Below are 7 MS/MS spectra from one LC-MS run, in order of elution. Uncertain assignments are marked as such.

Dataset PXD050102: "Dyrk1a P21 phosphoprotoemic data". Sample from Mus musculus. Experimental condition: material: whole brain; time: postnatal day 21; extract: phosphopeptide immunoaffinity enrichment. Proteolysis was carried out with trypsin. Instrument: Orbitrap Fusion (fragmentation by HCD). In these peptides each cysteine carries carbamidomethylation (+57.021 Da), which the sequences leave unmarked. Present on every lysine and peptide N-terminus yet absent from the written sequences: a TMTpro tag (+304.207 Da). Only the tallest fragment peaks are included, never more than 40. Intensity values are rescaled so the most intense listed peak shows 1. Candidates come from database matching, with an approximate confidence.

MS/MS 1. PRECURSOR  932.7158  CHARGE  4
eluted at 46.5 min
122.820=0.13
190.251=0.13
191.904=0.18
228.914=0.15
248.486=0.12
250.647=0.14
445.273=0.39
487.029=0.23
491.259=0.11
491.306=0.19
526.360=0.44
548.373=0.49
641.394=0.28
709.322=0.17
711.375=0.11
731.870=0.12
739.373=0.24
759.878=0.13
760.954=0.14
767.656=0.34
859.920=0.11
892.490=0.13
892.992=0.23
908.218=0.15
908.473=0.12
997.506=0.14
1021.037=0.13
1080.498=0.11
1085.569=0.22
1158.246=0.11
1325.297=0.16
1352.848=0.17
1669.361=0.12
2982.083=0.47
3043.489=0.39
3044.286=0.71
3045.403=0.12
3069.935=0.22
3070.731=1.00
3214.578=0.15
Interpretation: AS[Phospho]PVPEDHAEAAGAEQGGESTEGN[Deamidated]AKPK (fairly high, 90%)
Assigned peaks:
m/z 548.373: y2
m/z 526.360: y4^2
m/z 445.273: b2-H3PO4
m/z 641.394: b4-H3PO4
m/z 739.373: b4
m/z 892.992: y12^2 isotope
m/z 709.322: b10^2
m/z 908.218: p-H3PO4^4
m/z 892.490: y12^2
m/z 1021.037: y14^2
m/z 759.878: b13-H3PO4^2
m/z 908.473: p-H3PO4^4 isotope
m/z 711.375: a4
m/z 1080.498: b7
m/z 859.920: b15-H3PO4^2

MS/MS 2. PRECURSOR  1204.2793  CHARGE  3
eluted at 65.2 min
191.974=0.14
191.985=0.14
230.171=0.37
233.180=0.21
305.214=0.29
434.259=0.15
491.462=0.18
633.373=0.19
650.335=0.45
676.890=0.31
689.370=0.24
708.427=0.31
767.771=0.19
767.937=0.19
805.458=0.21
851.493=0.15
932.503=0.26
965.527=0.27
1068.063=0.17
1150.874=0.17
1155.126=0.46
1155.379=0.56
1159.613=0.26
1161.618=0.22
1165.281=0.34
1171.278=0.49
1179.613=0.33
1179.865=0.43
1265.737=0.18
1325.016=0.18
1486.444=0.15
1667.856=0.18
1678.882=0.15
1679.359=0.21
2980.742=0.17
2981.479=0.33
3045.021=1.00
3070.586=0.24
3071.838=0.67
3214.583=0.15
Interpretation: KEEQAASPVAEDVGDVGVSS[Phospho]DDEKR picked at isotope +1 (very low, 30%); or KEEQAASPVAEDVGDVGVS[Phospho]SDDEKR picked at isotope +1 (very low, 30%)
The doubt is over which residue is modified.
Assigned peaks (first sequence):
m/z 1171.278: p-H3PO4^3
m/z 676.890: b7^2
m/z 305.214: tag ion
m/z 932.503: b12^2
m/z 689.370: y10-H3PO4^2
m/z 633.373: b6^2
m/z 1265.737: b6
m/z 1068.063: b15^2
m/z 851.493: y4

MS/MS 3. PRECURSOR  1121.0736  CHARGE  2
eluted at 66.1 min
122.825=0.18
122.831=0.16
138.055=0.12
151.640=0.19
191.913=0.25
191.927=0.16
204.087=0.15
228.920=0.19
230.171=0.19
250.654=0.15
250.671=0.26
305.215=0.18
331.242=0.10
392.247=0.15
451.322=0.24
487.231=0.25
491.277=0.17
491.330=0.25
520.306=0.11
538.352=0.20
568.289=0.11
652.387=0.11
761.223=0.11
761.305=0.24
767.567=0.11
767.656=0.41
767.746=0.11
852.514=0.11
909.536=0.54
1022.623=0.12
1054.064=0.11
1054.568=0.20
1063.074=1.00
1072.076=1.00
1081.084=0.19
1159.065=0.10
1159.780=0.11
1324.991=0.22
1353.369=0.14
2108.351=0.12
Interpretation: SQSS[Phospho]SQTEIGSLNSK (low, 40%); or SQS[Phospho]SSQTEIGSLNSK (very low, 30%); or SQSSS[Phospho]QTEIGSLNSK (very low, 20%)
The doubt is over which residue is modified.
Assigned peaks (first sequence):
m/z 1072.076: p-H3PO4^2
m/z 909.536: y6
m/z 451.322: y1
m/z 538.352: y2
m/z 305.215: tag ion
m/z 392.247: b1
m/z 1022.623: y7
m/z 852.514: y5
m/z 520.306: b2

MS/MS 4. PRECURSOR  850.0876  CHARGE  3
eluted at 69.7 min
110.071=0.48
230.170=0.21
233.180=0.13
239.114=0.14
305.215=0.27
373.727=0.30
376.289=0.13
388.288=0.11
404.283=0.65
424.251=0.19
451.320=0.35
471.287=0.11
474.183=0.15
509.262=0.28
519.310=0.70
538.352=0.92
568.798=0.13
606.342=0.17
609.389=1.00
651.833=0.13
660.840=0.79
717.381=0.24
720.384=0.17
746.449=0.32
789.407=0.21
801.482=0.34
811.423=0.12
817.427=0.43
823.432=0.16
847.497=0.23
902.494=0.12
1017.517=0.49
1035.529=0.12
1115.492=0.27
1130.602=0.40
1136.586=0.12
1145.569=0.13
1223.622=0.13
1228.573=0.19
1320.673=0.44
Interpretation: VN[Deamidated]S[Phospho]NSLDLPSSSDTHASK (fairly high, 90%)
Assigned peaks:
m/z 609.389: y3
m/z 538.352: y2
m/z 660.840: y10^2
m/z 519.310: b2
m/z 404.283: b1
m/z 1017.517: b7-H3PO4
m/z 110.071: imm. H
m/z 1320.673: y10
m/z 817.427: p-H3PO4^3
m/z 1130.602: b8-H3PO4
m/z 451.320: y1
m/z 746.449: y4
m/z 373.727: y4^2
m/z 1115.492: b7
m/z 305.215: tag ion
m/z 717.381: y11^2
m/z 847.497: y5
m/z 789.407: b5-H3PO4
m/z 424.251: y5^2
m/z 1228.573: b8
m/z 474.183: internal PSSSD
m/z 239.114: internal TH
m/z 376.289: a1
m/z 568.798: y8^2
m/z 1223.622: y9
m/z 651.833: y10-H2O^2
m/z 902.494: b6-H3PO4
m/z 1136.586: y8

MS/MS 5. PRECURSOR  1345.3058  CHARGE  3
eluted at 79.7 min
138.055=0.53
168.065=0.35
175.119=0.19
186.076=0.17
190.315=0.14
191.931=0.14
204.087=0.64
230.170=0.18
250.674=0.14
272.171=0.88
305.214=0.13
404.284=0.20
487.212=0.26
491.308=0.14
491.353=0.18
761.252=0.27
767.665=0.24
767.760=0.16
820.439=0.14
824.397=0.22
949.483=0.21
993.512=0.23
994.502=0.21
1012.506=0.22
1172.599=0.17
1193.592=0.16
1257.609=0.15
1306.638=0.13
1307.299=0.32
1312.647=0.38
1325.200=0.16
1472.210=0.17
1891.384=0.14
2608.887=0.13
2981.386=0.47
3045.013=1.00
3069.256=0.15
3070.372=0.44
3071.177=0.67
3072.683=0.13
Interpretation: VSEEAESQQWDTSKGDQVSQN[Deamidated]GLPAEQGS[Phospho]PR (medium, 80%)
Assigned peaks:
m/z 272.171: y2
m/z 2981.386: y24-NH3
m/z 1312.647: p-H3PO4^3
m/z 993.512: y10-H3PO4
m/z 949.483: b6
m/z 404.284: b1
m/z 175.119: y1
m/z 1472.210: b21^2
m/z 1193.592: b16^2
m/z 1257.609: b17^2
m/z 491.308: b2
m/z 820.439: b5
m/z 305.214: tag ion

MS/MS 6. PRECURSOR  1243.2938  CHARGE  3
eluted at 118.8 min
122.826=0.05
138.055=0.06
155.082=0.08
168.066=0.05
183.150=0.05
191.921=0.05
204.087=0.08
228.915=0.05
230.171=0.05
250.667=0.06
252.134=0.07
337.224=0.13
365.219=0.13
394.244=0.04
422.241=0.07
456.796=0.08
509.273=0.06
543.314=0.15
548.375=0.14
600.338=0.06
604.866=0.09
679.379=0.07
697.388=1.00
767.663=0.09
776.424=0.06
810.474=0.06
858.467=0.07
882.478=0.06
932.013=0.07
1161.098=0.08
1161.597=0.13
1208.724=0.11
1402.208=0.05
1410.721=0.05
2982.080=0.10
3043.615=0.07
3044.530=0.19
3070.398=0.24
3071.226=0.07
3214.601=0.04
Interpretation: SQQQKPEEEAVSSSQS[Phospho]PTATEIPGPLGSGL (low, 45%); or SQQQKPEEEAVSSS[Phospho]QSPTATEIPGPLGSGL (very low, 15%); or SQQQKPEEEAVSS[Phospho]SQSPTATEIPGPLGSGL (very low, 15%); or SQQQKPEEEAVS[Phospho]SSQSPTATEIPGPLGSGL (very low, 10%)
The doubt is over which residue is modified.
Assigned peaks (first sequence):
m/z 697.388: y8
m/z 543.314: y6
m/z 1161.597: b16-H3PO4^2 isotope
m/z 365.219: internal IPGP
m/z 1208.724: b5
m/z 604.866: b5^2
m/z 1161.098: b16-H3PO4^2
m/z 155.082: internal PG
m/z 679.379: y8-H2O
m/z 252.134: internal PGP
m/z 422.241: internal PGPLG
m/z 932.013: b11^2
m/z 600.338: y7
m/z 776.424: b4
m/z 810.474: y9
m/z 882.478: b10^2
m/z 509.273: internal PGPLGS
m/z 1410.721: b21-H3PO4^2

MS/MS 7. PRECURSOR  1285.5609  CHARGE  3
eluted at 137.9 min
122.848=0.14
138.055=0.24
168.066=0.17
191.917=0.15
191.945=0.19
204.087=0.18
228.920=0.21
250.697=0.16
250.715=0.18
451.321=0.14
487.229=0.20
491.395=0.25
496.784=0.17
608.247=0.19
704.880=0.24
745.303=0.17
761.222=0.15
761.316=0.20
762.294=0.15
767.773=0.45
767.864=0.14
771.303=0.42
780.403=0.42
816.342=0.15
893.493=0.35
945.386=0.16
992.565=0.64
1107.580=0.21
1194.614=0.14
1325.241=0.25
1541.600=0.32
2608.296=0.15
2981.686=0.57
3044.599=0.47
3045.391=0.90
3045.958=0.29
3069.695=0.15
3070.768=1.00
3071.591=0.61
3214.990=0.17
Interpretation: SSVSDLVN[Deamidated]SLTSEM[Oxidation]LMLSPGS[Phospho]EEDEAHEGCSR (fairly high, 90%)
Assigned peaks:
m/z 992.565: b7
m/z 771.303: y14-H3PO4^2
m/z 780.403: b5
m/z 893.493: b6
m/z 1541.600: y14-H3PO4
m/z 1107.580: b8
m/z 608.247: y5
m/z 745.303: y6
m/z 945.386: y8
m/z 816.342: y7
m/z 1194.614: b9